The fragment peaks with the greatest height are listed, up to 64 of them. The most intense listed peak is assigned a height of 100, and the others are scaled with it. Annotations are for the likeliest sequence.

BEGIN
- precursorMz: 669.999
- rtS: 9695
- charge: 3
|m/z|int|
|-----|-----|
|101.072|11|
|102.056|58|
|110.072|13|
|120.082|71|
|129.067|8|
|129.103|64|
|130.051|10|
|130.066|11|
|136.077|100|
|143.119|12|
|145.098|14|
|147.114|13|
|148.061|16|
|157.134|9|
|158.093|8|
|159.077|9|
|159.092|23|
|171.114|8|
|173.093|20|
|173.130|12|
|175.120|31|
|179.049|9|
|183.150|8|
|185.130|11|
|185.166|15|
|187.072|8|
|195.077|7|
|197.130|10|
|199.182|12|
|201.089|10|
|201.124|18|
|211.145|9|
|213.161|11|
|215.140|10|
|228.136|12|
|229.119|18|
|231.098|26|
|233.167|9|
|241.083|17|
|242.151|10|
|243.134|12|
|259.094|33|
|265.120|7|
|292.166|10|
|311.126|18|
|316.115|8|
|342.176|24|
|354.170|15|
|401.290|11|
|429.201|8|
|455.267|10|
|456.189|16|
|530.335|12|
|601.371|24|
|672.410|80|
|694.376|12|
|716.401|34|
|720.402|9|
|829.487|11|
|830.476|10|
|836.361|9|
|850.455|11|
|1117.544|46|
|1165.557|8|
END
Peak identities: -
Plausible peptides: no reliable match
Observed mass: 2006.975 Da

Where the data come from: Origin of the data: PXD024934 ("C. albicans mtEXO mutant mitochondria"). Source species: Candida albicans. Sample details: material: isolated mitochondria; extract: FASP trypsin digest. Cleaved with trypsin. Fragmentation: HCD; instrument: LTQ Orbitrap Elite.